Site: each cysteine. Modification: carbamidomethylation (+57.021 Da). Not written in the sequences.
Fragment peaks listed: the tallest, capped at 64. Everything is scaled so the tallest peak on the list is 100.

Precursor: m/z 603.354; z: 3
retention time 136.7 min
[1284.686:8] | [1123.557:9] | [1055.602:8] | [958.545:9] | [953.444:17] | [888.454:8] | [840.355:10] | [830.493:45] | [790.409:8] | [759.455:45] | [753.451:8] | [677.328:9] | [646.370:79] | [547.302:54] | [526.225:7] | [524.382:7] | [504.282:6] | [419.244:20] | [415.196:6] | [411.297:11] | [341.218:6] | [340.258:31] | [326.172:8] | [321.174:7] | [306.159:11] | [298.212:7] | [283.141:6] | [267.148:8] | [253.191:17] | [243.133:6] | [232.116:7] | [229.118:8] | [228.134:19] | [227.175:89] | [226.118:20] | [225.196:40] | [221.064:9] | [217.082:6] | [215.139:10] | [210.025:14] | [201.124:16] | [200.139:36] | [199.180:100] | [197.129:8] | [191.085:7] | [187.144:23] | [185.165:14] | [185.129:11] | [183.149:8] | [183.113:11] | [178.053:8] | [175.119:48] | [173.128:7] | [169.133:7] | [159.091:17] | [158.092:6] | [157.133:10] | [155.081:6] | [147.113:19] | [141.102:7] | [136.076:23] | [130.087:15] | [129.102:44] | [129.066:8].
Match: LIILAN(+0.98)GGPQALVQIMR (95%)
PTMs: deamidation on N6
Chemical formula: C81H142N22O22S
Calculated monoisotopic mass: 1807.0390 Da
Backbone bonds with an ion: 12 of 16
From protein: Junction plakoglobin (JUP, P14923)
Position in protein: 304-320
Taxon: Homo sapiens
Observed mass: 1807.040 Da
Order not fixed by the main ion series: L4-A5, N6-G8
Assignments: 155.081 int(GP); 157.133 int(LA-CO); 158.092 y1-NH3; 175.119 y1; 185.129 int(LA); 199.180 a2; 200.139 int(VQ-CO); 226.118 int(PQ); 227.175 b2; 228.134 int(VQ); 283.141 int(GPQ); 298.212 int(ILA); 306.159 y2; 340.258 b3; 341.218 int(LVQ); 411.297 int(IILA); 419.244 y3; 524.382 b5; 547.302 y4; 646.370 y5; 753.451 b8; 759.455 y6; 830.493 y7; 958.545 y8; 1055.602 y9

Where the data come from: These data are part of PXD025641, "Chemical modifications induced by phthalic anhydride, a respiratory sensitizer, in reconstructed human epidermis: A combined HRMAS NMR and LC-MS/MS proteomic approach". The sample was obtained from Homo sapiens. Conditions of this sample: material: reconstructed human epidermis; treatment: phthalic anhydride (13C). The digest was prepared with trypsin. Instrument used: Q Exactive HF.